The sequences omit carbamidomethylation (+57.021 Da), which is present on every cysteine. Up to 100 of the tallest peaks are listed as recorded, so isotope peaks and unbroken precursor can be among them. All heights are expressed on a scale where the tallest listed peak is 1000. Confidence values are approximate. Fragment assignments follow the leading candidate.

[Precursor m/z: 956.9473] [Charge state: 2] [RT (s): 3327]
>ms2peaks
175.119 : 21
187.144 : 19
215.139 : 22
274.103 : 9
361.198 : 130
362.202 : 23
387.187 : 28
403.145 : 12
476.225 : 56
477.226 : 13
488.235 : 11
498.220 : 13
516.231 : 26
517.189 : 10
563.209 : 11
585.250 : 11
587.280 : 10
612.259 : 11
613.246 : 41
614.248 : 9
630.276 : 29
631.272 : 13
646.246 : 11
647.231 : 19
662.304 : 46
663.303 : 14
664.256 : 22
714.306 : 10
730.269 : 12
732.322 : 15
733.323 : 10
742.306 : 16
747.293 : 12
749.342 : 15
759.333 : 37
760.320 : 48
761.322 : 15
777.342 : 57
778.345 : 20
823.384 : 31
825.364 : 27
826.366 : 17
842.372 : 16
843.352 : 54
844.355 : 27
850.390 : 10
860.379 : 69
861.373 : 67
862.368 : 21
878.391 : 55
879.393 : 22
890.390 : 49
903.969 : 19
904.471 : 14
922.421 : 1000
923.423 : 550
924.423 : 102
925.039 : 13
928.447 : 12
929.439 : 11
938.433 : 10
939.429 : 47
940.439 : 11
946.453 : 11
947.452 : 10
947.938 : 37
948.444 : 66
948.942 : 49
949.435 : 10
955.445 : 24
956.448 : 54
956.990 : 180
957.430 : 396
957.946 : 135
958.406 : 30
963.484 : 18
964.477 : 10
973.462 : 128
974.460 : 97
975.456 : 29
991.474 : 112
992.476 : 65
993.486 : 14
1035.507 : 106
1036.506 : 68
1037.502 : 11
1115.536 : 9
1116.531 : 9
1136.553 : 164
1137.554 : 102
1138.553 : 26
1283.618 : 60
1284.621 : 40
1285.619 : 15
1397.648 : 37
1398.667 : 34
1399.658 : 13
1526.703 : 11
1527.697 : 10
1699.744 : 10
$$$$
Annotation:
- y1, 175.12
- y2, 361.20
- y3, 476.23
- y4, 662.30
- y5, 825.36
- y6, 922.42
- y7, 1035.51
- y8, 1136.55
- y9, 1283.62
- y11, 1526.70
- b2, 215.14
- b4, 387.19
- b5, 516.23
- b6, 630.28
- b7, 777.34
- b8, 878.39
- b9, 991.47
- b5-H2O, 498.22
- b6-H2O, 612.26
- b6-NH3, 613.25
- b7-H2O, 759.33
- b7-NH3, 760.32
- b8-H2O, 860.38
- b9-H2O, 973.46
- a2, 187.14
- a5, 488.24
- a7, 749.34
- a8, 850.39
- a9, 963.48
- parent-H2O++, 947.94
- TGD internal, 274.10
- TGDE internal, 403.15
- y2 isotope, 362.20
- y3 isotope, 477.23
- b6-NH3 isotope, 614.25
- y4 isotope, 663.30
- b7-NH3 isotope, 761.32
- b7 isotope, 778.35
- y5 isotope, 826.37
- b8 isotope, 879.39
- y6 isotope, 923.42
- y6 2nd isotope, 924.42
- parent-H2O++ isotope, 948.44
- parent-H2O++ 2nd isotope, 948.94
- b9-H2O isotope, 974.46
- b9-H2O 2nd isotope, 975.46
- b9 isotope, 992.48
- b9 2nd isotope, 993.49
- y7 isotope, 1036.51
- y7 2nd isotope, 1037.50
- y8 isotope, 1137.55
- y8 2nd isotope, 1138.55
- y9 isotope, 1284.62
- y9 2nd isotope, 1285.62
- y11 isotope, 1527.70
Potential peptides:
- LTGDENFTIPYWDWR: very strong, 99%
Formula: C90H121N21O26
Share of listed intensity explained: 71%
Backbone bonds with an ion: 12 of 14
Residues the ladder does not order: L1-T2, G3-D4

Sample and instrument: The sample: run type: standard. Fragmentation method: HCD. Origin: chemical peptide synthesis.